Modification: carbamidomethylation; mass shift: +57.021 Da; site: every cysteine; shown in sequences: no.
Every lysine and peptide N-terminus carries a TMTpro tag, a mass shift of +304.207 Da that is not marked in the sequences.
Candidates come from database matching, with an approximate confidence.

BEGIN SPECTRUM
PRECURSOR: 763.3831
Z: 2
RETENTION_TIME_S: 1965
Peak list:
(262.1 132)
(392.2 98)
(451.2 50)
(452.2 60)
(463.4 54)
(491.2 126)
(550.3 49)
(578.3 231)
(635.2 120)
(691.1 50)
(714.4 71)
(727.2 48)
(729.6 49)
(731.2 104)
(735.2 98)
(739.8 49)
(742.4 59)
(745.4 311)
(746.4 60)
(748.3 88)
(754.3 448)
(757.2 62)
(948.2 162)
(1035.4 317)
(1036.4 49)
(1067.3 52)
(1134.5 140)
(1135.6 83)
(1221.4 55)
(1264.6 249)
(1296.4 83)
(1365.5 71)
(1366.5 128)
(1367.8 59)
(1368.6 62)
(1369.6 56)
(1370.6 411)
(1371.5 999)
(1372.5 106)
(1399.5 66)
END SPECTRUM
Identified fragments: y2 262.1, b1 392.2, b2 491.2, a3 550.3, b3 578.3, p-H2O^2 754.3, y8 948.2, y9 1035.4, y10 1134.5, b9 1264.6
Top hit: SVSPCSNVESR
Conf.: 0.99
Elemental formula: C55[13C]7H105N17[15N]2O23S; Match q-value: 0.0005; From protein: Serine/arginine repetitive matrix protein 2 (SRRM2, Q9UQ35); Location: 952-962; Organism: Homo sapiens; Measured neutral mass: 1524.752 Da

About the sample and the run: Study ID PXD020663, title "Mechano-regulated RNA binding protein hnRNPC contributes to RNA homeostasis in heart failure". The biological source of the sample is Homo sapiens. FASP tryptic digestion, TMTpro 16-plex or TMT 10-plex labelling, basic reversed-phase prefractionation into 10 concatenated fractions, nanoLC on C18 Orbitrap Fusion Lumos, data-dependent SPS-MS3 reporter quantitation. Digestion: trypsin. Tandem mass spectra were obtained on Orbitrap Fusion Lumos by means of CID fragmentation. Fragment masses are of low resolution, good to about 0.5 m/z.